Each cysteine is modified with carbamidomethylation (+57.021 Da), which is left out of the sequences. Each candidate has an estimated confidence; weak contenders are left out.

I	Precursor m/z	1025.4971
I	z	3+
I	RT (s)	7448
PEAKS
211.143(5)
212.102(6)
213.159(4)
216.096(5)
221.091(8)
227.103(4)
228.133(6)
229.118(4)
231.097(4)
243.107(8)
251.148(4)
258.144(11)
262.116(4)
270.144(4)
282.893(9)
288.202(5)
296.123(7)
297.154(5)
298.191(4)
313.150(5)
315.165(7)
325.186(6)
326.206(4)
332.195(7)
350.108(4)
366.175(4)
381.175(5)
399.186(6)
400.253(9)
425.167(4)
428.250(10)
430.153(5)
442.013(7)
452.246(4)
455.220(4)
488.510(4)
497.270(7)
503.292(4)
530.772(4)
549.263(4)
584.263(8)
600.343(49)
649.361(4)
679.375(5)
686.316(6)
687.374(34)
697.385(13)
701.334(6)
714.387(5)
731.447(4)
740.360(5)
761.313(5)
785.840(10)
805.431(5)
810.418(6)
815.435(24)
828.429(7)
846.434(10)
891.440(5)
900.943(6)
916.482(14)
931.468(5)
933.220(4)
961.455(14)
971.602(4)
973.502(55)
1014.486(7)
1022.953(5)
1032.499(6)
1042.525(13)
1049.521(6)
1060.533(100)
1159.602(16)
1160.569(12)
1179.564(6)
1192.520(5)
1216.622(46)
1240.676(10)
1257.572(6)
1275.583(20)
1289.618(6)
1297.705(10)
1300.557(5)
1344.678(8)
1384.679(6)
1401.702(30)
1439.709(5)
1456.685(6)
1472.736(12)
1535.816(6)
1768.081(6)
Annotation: 288.202 y2 | 503.292 y4 | 600.343 y5 | 687.374 y6 | 815.435 y7 | 916.482 y8 | 973.502 y9 | 1060.533 y10 | 530.772 y10^2 | 1159.602 y11 | 1216.622 y12 | 1344.678 y13 | 1401.702 y14 | 1472.736 y15 | 258.144 b3 | 315.165 b4 | 428.250 b5 | 846.434 b9 | 961.455 b10 | 1032.499 b11 | 1275.583 b13 | 1042.525 y10-H2O | 1384.679 y14-NH3 | 891.440 y18-H2O^2 | 297.154 b4-H2O | 497.270 b6-H2O | 697.385 b8-H2O | 828.429 b9-H2O | 1014.486 b11-H2O | 1257.572 b13-H2O | 400.253 a5 | 216.096 int. QS | 228.133 int. GLG | 231.097 int. TE | 243.107 int. GQG | 313.150 int. QSP | 399.186 int. PTEA | 430.153 int. DAQD | 584.263 int. PTEAGQ
Call: SGLGLSSLMDAQDPTEAGQGVSGTQSPSQLR
Estimated probability: 0.99
Mods: none; Error: +2.4 ppm; From protein: Specifically androgen-regulated gene protein-like (LOC115584679, A0A671Y3W9); Position in protein: 456-486; Order not fixed by the main ion series: S1-L3, S6-M9, Q12-D13, P14-E16, S28-Q29, L30-R31

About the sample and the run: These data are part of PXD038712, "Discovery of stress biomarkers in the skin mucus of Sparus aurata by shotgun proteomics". Origin (species): Sparus aurata. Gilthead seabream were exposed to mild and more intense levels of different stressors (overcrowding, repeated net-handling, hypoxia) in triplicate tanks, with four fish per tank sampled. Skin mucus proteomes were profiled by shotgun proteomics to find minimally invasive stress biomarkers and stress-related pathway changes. The sample: material: skin mucus; treatment: hypoxia. The protein sample was treated with trypsin for digestion. The instrument was Q Exactive.